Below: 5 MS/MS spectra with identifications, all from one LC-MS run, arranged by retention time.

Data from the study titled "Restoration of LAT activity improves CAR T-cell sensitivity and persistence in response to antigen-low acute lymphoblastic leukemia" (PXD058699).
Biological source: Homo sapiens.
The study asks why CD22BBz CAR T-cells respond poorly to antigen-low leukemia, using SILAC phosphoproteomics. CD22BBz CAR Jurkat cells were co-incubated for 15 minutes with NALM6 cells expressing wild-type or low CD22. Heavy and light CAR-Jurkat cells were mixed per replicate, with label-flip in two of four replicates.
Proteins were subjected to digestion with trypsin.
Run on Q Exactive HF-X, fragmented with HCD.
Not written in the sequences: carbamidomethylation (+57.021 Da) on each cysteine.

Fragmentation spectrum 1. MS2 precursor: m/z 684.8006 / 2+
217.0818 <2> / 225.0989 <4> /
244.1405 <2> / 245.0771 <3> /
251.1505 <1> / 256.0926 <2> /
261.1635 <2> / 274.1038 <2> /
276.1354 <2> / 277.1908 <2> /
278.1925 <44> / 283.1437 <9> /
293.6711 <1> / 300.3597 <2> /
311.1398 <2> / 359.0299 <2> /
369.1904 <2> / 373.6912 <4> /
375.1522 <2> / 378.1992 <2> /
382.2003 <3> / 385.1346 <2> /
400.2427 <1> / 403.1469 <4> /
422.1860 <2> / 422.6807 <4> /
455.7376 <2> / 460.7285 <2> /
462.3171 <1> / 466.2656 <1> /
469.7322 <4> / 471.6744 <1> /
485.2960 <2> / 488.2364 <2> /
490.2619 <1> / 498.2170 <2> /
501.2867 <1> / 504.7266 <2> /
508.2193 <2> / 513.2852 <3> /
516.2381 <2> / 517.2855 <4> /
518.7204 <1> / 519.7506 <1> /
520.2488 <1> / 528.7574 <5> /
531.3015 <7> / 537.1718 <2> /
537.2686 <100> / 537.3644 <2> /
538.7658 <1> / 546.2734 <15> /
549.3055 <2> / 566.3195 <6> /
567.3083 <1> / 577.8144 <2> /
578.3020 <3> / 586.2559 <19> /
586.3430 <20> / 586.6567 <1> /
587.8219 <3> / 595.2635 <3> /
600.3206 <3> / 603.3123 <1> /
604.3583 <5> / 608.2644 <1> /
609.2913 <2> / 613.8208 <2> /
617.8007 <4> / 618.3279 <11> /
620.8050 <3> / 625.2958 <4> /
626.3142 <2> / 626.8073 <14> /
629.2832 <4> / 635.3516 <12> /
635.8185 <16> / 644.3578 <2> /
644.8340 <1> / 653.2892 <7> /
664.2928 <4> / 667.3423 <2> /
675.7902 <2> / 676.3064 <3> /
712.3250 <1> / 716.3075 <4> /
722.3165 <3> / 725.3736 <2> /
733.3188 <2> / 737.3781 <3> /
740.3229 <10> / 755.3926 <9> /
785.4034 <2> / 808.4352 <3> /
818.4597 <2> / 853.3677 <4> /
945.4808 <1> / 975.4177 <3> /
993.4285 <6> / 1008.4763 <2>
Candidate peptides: {"GTDELHSPSS[Phospho]PR[Label:13C(6)]": "good"}
Assignments:
| m/z | ion |
|---|---|
| 278.1925 | y2 |
| 716.3075 | y6 |
| 853.3677 | y7 |
| 274.1038 | b3 |
| 403.1469 | b4 |
| 653.2892 | b6 |
| 740.3229 | b7 |
| 261.1635 | y2-NH3 |
| 531.3015 | y5-H3PO4 |
| 618.3279 | y6-H3PO4 |
| 755.3926 | y7-H3PO4 |
| 378.1992 | y7-H3PO4 2+ |
| 256.0926 | b3-H2O |
| 385.1346 | b4-H2O |
| 498.2170 | b5-H2O |
| 722.3165 | b7-H2O |
| 993.4285 | b10-H3PO4 |
| 375.1522 | a4 |
| 625.2958 | a6 |
| 712.3250 | a7 |
| 675.7902 | precursor-H2O 2+ |

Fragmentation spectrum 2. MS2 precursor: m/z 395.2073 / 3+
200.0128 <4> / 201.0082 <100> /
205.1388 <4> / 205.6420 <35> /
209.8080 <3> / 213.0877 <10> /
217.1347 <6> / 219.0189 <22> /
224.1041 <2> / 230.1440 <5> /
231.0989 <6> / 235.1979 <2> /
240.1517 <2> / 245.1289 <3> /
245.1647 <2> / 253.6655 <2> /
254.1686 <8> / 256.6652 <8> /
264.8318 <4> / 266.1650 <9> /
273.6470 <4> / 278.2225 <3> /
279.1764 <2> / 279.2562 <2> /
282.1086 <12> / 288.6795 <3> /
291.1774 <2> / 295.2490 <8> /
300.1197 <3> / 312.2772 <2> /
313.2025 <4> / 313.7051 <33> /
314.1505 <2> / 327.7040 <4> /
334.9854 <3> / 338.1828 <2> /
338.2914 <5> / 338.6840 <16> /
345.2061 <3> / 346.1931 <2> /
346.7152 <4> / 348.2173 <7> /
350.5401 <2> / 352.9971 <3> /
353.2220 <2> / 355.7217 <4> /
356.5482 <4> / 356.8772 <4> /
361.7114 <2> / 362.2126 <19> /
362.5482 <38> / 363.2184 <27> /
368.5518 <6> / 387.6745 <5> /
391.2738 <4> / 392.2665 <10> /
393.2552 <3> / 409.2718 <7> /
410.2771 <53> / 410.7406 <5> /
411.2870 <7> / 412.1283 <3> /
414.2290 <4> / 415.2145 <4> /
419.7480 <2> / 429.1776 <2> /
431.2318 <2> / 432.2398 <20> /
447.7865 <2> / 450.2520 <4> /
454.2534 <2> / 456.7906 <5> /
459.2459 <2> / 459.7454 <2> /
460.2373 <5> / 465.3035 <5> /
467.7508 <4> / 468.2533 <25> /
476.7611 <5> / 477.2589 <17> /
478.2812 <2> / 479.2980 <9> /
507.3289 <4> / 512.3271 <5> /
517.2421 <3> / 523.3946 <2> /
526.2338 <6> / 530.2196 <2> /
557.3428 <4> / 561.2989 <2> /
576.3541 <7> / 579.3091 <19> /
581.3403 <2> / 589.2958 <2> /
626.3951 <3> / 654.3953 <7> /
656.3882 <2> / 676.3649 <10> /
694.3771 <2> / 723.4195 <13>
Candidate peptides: {"R[Label:13C(6)]K[Label:2H(4)]DPFS[Phospho]PDK[Label:2H(4)]": "firm"}
Assignments:
| m/z | ion |
|---|---|
| 266.1650 | y2 |
| 363.2184 | y3 |
| 530.2196 | y4 |
| 387.6745 | y6 2+ |
| 295.2490 | b2 |
| 410.2771 | b3 |
| 205.6420 | b3 2+ |
| 507.3289 | b4 |
| 254.1686 | b4 2+ |
| 654.3953 | b5 |
| 327.7040 | b5 2+ |
| 517.2421 | b8 2+ |
| 345.2061 | y3-H2O |
| 346.1931 | y3-NH3 |
| 432.2398 | y4-H3PO4 |
| 579.3091 | y5-H3PO4 |
| 676.3649 | y6-H3PO4 |
| 338.6840 | y6-H3PO4 2+ |
| 278.2225 | b2-NH3 |
| 392.2665 | b3-H2O |
| 245.1647 | b4-H2O 2+ |
| 723.4195 | b6-H3PO4 |
| 362.2126 | b6-H3PO4 2+ |
| 410.7406 | b7-H3PO4 2+ |
| 468.2533 | b8-H3PO4 2+ |
| 362.5482 | precursor-H3PO4 3+ |
| 213.0877 | internal-DP |
| 217.1347 | internal-PF-CO |
| 245.1289 | internal-PF |
| 412.1283 | internal-PFS[Phospho] |

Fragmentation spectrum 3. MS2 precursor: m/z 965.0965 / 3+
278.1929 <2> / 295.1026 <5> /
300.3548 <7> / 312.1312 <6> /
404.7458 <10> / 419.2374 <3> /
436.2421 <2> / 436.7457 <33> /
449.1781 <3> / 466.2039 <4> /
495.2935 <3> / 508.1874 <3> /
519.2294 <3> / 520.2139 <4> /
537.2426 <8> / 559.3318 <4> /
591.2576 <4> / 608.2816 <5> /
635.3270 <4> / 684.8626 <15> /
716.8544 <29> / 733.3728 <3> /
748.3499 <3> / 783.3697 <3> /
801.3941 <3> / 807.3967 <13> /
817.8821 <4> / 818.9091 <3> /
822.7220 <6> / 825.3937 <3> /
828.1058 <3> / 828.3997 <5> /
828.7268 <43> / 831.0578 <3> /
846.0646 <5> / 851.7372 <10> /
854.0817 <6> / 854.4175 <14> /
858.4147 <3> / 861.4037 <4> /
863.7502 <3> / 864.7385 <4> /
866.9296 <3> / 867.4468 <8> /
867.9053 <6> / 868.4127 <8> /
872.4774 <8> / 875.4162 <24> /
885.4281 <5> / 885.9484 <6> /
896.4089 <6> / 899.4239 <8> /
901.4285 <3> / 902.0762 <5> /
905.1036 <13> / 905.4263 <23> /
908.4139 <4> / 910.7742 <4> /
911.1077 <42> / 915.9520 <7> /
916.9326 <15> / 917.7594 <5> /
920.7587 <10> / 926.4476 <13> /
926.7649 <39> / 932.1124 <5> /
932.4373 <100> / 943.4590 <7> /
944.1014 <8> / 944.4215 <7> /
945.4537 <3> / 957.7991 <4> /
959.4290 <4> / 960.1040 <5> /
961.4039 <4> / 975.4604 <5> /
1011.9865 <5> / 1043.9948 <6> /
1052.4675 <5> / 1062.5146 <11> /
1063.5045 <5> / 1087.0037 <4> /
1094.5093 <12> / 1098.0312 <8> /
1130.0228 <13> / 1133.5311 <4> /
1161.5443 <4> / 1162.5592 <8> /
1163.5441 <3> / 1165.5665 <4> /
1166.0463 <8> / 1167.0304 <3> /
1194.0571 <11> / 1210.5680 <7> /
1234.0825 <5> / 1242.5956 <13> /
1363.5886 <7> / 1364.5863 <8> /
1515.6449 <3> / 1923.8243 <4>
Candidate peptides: {"GNAS[Phospho]PGAATHDSLSDYGPQDSR[Label:13C(6)]PTPM[Oxidation]R[Label:13C(6)]": "firm"}
Assignments:
| m/z | ion |
|---|---|
| 872.4774 | y7 |
| 436.7457 | y7 2+ |
| 635.3270 | y11 2+ |
| 716.8544 | y12 2+ |
| 817.8821 | y14 2+ |
| 975.4604 | y17 2+ |
| 1043.9948 | y18 2+ |
| 1094.5093 | y19 2+ |
| 1130.0228 | y20 2+ |
| 1165.5665 | y21 2+ |
| 1194.0571 | y22 2+ |
| 1242.5956 | y23 2+ |
| 559.3318 | y5-CH4SO |
| 404.7458 | y7-CH4SO 2+ |
| 684.8626 | y12-CH4SO 2+ |
| 943.4590 | y17-CH4SO 2+ |
| 1011.9865 | y18-CH4SO 2+ |
| 1062.5146 | y19-CH4SO 2+ |
| 1098.0312 | y20-CH4SO 2+ |
| 1234.0825 | y23-NH3 2+ |
| 312.1312 | b4-H3PO4 |
| 466.2039 | b6-H3PO4 |
| 537.2426 | b7-H3PO4 |
| 608.2816 | b8-H3PO4 |
| 961.4039 | b11-H3PO4 |
| 1161.5443 | b13-H3PO4 |
| 1363.5886 | b15-H3PO4 |
| 1923.8243 | b20-H3PO4 |
| 1087.0037 | b22-H3PO4 2+ |
| 932.4373 | precursor-H3PO4 3+ |
| 959.4290 | precursor-NH3 3+ |
| 1364.5863 | b15-H3PO4 M+1 |

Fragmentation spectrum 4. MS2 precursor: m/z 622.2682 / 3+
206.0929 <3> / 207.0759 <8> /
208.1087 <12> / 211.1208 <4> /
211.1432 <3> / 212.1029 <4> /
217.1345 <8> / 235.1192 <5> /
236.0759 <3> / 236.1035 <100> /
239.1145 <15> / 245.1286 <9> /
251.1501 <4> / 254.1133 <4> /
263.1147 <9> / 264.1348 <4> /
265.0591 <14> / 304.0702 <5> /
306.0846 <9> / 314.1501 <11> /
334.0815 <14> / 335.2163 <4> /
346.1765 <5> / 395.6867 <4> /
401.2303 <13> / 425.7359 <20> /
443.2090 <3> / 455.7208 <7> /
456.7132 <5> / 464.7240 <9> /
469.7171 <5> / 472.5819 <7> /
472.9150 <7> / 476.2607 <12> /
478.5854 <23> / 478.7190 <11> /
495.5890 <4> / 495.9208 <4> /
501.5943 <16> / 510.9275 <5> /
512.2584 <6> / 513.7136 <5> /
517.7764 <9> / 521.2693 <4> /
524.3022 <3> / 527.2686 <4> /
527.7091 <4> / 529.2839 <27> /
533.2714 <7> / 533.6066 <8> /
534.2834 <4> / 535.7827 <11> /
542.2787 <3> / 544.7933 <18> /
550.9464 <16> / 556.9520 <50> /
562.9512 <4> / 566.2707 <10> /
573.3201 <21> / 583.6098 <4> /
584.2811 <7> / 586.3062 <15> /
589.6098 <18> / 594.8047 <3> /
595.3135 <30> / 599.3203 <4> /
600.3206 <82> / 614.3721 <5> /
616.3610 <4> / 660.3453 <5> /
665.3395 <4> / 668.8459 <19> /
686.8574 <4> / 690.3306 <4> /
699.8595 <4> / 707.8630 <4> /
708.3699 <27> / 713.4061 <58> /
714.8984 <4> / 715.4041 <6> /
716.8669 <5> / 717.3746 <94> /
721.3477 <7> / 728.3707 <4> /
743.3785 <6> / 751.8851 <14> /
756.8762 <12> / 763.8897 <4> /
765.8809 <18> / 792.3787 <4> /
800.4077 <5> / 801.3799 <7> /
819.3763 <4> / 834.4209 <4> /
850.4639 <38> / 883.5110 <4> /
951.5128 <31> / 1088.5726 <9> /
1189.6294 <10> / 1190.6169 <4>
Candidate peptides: {"S[Phospho]PS[Phospho]PFTHTHLAQGYR[Label:13C(6)]": "firm"}
Assignments:
| m/z | ion |
|---|---|
| 529.2839 | y4 |
| 600.3206 | y5 |
| 713.4061 | y6 |
| 850.4639 | y7 |
| 425.7359 | y7 2+ |
| 951.5128 | y8 |
| 476.2607 | y8 2+ |
| 1088.5726 | y9 |
| 544.7933 | y9 2+ |
| 1189.6294 | y10 |
| 595.3135 | y10 2+ |
| 668.8459 | y11 2+ |
| 717.3746 | y12 2+ |
| 478.5854 | y12 3+ |
| 265.0591 | b2 |
| 512.2584 | y4-NH3 |
| 535.7827 | y9-H2O 2+ |
| 586.3062 | y10-H2O 2+ |
| 708.3699 | y12-H2O 2+ |
| 751.8851 | y13-H3PO4 2+ |
| 800.4077 | y14-H3PO4 2+ |
| 334.0815 | b3-H3PO4 |
| 527.7091 | b9-H3PO4 2+ |
| 589.6098 | precursor-H3PO4 3+ |
| 211.1208 | internal-TH-CO |
| 217.1345 | internal-PF-CO |
| 239.1145 | internal-TH |
| 245.1286 | internal-PF |
| 251.1501 | internal-HL |
| 346.1765 | internal-PFT |
| 584.2811 | internal-PFTHT |
| 721.3477 | internal-PFTHTH |

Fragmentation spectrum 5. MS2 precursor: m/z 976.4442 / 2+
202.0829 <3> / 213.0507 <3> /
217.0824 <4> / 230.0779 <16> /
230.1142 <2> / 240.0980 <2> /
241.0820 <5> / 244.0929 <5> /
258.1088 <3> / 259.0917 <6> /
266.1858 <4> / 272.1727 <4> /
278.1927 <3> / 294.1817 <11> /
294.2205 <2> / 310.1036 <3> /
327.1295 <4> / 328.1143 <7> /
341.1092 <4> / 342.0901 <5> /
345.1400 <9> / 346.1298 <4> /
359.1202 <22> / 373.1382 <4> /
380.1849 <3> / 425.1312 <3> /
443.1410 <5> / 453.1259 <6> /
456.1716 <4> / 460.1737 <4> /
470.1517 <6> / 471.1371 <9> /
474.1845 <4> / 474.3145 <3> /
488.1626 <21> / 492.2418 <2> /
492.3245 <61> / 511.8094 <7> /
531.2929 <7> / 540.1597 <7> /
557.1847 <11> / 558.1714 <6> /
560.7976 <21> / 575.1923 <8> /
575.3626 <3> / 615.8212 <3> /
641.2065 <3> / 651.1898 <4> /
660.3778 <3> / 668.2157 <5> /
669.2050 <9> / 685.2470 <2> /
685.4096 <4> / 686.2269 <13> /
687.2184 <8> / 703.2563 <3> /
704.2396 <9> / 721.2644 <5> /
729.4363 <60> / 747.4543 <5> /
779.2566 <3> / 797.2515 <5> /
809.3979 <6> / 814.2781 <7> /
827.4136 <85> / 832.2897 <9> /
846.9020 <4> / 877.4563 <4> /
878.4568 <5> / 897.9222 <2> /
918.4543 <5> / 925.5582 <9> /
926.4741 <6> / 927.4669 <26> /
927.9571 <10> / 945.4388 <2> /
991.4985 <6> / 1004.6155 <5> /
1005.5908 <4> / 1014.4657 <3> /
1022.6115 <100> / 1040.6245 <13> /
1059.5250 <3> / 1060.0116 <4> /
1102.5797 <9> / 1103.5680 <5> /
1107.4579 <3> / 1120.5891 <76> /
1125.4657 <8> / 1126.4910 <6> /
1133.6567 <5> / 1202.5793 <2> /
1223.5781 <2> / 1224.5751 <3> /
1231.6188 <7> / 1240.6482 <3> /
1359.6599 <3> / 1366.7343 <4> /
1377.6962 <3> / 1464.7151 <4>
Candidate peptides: {"DNEESEQPPVPGT[Phospho]PTLR[Label:13C(6)]": "firm"}
Assignments:
| m/z | ion |
|---|---|
| 294.2205 | y2 |
| 492.3245 | y4 |
| 827.4136 | y7 |
| 926.4741 | y8 |
| 1120.5891 | y10 |
| 560.7976 | y10 2+ |
| 1377.6962 | y12 |
| 1464.7151 | y13 |
| 230.0779 | b2 |
| 359.1202 | b3 |
| 488.1626 | b4 |
| 575.1923 | b5 |
| 704.2396 | b6 |
| 832.2897 | b7 |
| 1125.4657 | b10 |
| 474.3145 | y4-H2O |
| 575.3626 | y5-H3PO4 |
| 729.4363 | y7-H3PO4 |
| 809.3979 | y7-H2O |
| 925.5582 | y9-H3PO4 |
| 1022.6115 | y10-H3PO4 |
| 1102.5797 | y10-H2O |
| 1103.5680 | y10-NH3 |
| 511.8094 | y10-H3PO4 2+ |
| 1231.6188 | y11-NH3 |
| 615.8212 | y11-H2O 2+ |
| 1359.6599 | y12-H2O |
| 1366.7343 | y13-H3PO4 |
| 213.0507 | b2-NH3 |
| 341.1092 | b3-H2O |
| 342.0901 | b3-NH3 |
| 470.1517 | b4-H2O |
| 471.1371 | b4-NH3 |
| 557.1847 | b5-H2O |
| 558.1714 | b5-NH3 |
| 686.2269 | b6-H2O |
| 687.2184 | b6-NH3 |
| 814.2781 | b7-H2O |
| 1107.4579 | b10-H2O |
| 202.0829 | a2 |
| 927.4669 | precursor-H3PO4 2+ |
| 217.0824 | internal-ES |
| 230.1142 | internal-EQ-CO |
| 240.0980 | internal-EQ-H2O |
| 241.0820 | internal-EE-H2O |
| 244.0929 | internal-NE |
| 258.1088 | internal-EQ |
| 259.0917 | internal-EE |
| 294.1817 | internal-PPV |
| 327.1295 | internal-SEQ-H2O |
| 345.1400 | internal-SEQ |
| 373.1382 | internal-NEE |
| 474.1845 | internal-ESEQ |